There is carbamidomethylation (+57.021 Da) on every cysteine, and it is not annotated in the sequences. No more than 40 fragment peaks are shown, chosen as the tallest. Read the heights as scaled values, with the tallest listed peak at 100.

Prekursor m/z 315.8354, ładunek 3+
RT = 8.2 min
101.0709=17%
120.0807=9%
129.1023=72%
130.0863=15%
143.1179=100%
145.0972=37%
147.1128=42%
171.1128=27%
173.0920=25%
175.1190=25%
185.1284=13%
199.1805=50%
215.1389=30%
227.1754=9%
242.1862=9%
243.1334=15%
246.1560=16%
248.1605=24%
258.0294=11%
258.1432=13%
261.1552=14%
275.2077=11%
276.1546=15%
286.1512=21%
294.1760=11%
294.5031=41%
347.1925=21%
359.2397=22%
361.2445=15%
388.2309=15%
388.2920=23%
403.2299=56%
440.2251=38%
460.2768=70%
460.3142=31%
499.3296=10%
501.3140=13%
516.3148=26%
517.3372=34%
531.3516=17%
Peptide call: REPGM[Oxidation]LAR, strong
Modified residues: oxidation on M5 | Theoretical neutral mass: 944.4862 Da | Error: -1.9 ppm | Matched intensity: 15% | Backbone bonds with an ion: 5 of 7 | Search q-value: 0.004 | Residues whose order the peaks leave open: R1-E2, P3-G4
Interpreted peaks: y1 (175.1190), y2 (246.1560), b2 (286.1512), p-64^3 (294.5031), y3 (359.2397), b4 (440.2251)

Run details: Digested with trypsin. The mass spectrometer used was Orbitrap Exploris 480, with HCD as the fragmentation method.